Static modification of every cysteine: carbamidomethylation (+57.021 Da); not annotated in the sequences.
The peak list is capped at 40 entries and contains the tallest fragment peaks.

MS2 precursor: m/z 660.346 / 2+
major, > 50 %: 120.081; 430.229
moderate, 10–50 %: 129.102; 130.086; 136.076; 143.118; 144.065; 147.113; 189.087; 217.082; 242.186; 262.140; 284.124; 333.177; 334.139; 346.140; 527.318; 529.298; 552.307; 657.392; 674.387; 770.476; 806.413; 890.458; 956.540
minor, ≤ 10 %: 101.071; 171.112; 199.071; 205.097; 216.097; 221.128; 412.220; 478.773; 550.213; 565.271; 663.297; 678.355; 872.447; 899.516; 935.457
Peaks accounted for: 147.113: y1 | 262.140: y2 | 333.177: y3 | 430.229: y4 | 529.298: y5 | 657.392: y6 | 770.476: y7 | 899.516: y8 | 956.540: y9 | 478.773: y9 2+ | 552.307: y10 2+ | 217.082: b2 | 550.213: b5 | 663.297: b6 | 890.458: b8 | 129.102: y1-H2O | 130.086: y1-NH3 | 412.220: y4-H2O | 199.071: b2-H2O | 346.140: b3-H2O | 872.447: b8-H2O | 189.087: a2 | 205.097: FG internal | 242.186: LK internal | 284.124: PAD internal | 334.139: FGE internal | 120.081: imm(F)
Potential peptides:
- DTFGELKVPADK (prob. 0.99)
Modified residues: none | Share of listed intensity explained: 80% | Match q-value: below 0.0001 | Protein's organism: Dicentrarchus labrax | Neutral mass: 1318.677 Da | Residues whose order the peaks leave open: D1-T2
Likely interfering peptide: GISQEQLNEFR (2+, m/z 660.83): 171.112: b2 | 565.271: y4 | 678.355: y5 | 806.413: y6 | 935.457: y7

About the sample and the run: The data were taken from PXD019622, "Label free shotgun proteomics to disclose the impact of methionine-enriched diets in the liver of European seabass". The analysed material came from Dicentrarchus labrax. Sample conditions: material: liver; time: 85 days of feeding. Proteolytic enzyme: trypsin. Instrument | Q Exactive.